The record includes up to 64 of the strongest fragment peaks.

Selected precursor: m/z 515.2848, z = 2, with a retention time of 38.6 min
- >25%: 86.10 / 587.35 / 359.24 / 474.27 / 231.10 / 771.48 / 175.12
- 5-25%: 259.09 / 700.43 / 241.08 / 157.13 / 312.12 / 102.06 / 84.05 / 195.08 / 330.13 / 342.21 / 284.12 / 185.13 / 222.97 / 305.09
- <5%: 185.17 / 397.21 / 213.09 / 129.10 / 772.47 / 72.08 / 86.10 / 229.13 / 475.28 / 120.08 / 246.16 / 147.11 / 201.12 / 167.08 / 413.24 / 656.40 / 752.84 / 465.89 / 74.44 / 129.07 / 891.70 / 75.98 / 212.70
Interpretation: EEAILDIAR - high
PTMs: none | Chemical formula: C44H76N12O16 | Calculated mass: 1028.5502 Da | Mass error: +4.7 ppm | Share of listed intensity explained: 82% | Bonds covered: 7 of 8 | Protein match: EDC4-like protein pdc1 beta-propeller domain-containing protein (SMACR_04128, A0A8S8ZG54) | Location: 576-584 | Protein's organism: Sordaria macrospora | Precursor neutral mass: 1028.555 Da | Residues whose order the peaks leave open: none
Assignments: 84.05 E-H2O immonium, 86.10 L/I immonium, 102.06 a1, 157.13 int(AI-CO), 175.12 y1, 185.13 int(AI), 229.13 y2-NH3, 231.10 a2, 241.08 b2-H2O, 246.16 y2, 259.09 b2, 312.12 b3-H2O, 330.13 b3, 359.24 y3, 413.24 int(AILD), 474.27 y4, 587.35 y5, 700.43 y6, 771.48 y7

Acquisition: Sample: Sordaria macrospora. The sample: genotype: wild type; medium: SWG medium. Cleavage enzyme: trypsin. Spectra were acquired by HCD fragmentation; the instrument was Q Exactive HF.